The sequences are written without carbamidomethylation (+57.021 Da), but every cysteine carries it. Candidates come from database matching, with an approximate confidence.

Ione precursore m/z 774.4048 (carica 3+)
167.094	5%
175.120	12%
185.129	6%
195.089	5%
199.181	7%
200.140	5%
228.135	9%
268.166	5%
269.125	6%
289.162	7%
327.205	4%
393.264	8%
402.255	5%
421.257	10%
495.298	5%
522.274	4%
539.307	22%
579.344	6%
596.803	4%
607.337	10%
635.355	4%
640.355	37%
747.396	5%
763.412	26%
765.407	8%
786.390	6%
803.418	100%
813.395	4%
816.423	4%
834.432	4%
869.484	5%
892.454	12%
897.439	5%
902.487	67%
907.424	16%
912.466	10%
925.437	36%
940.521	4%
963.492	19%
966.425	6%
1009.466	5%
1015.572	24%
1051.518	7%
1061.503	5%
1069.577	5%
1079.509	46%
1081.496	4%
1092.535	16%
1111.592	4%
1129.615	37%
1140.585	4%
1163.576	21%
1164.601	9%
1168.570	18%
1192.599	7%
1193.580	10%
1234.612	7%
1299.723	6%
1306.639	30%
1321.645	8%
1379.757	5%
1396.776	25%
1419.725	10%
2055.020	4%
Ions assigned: 803.418 [y6] | 902.487 [y7] | 1079.509 [b10] | 640.355 [y5] | 1129.615 [y9] | 925.437 [b8] | 1306.639 [b12] | 1396.776 [y12] | 1015.572 [y8] | 539.307 [y4] | 907.424 [b8-H2O] | 175.120 [y1] | 1419.725 [b13] | 607.337 [b5] | 421.257 [b4] | 228.135 [int LN] | 1164.601 [a11] | 765.407 [b7] | 393.264 [a4] | 1051.518 [a10] | 289.162 [y2] | 199.181 [a2] | 1192.599 [b11] | 579.344 [a5] | 1299.723 [y11] | 786.390 [y6-NH3] | 747.396 [b7-H2O] | 897.439 [a8] | 1061.503 [b10-H2O] | 200.140 [int LN-CO] | 195.089 [int GH] | 167.094 [int GH-CO] | 268.166 [int PGL] | 1379.757 [y12-NH3] | 596.803 [b11++] | 327.205 [int NLV]
Proposed peptide: LLGHWGTCPGLNLVYTHLNR (secure, 99%)
Modifications: only the fixed ones
Molecular formula: C105H161N31O27S
Calculated monoisotopic mass: 2320.1899 Da
Matched intensity: 73%
Organism: Streptomyces rimosus

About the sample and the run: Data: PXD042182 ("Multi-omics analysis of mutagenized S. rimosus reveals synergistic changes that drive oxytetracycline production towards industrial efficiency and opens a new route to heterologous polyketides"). Sample organism: Streptomyces rimosus subsp. rimosus. The sample: material: cells. Proteolysis was carried out with trypsin. Source instrument: Q Exactive HF. Processing: isotope clusters collapsed and converted to charge 1; other peaks left as measured.